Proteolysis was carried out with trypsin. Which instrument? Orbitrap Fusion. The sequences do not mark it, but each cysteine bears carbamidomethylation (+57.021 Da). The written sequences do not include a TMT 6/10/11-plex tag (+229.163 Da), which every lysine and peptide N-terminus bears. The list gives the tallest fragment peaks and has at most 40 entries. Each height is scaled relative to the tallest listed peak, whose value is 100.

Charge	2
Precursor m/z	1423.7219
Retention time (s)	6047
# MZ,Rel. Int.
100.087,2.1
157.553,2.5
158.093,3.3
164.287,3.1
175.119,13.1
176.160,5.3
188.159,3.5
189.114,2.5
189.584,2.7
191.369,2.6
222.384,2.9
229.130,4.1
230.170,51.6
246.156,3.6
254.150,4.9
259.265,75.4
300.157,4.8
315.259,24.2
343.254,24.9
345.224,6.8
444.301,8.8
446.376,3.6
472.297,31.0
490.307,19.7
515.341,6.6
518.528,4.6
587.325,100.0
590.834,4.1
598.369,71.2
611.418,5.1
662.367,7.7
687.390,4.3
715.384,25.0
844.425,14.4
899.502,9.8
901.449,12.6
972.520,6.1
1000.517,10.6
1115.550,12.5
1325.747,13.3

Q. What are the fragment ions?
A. 158.093: y1-NH3, 175.119: y1, 229.130: y2-NH3, 230.170: whole tag, 246.156: y2, 300.157: internal IDA, 315.259: a1, 343.254: b1, 345.224: y3, 444.301: a2, 472.297: b2, 587.325: b3, 598.369: y6-CH4SO, 662.367: y6, 687.390: a4, 715.384: b4, 844.425: b5, 899.502: y9-CH4SO, 901.449: b6, 972.520: a7, 1000.517: b7, 1115.550: b8, 1325.747: y13-CH4SO

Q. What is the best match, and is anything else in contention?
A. IEN[+0.9840]QEGVDNIDAILEVSDGLM[+15.9949]VAR [98%]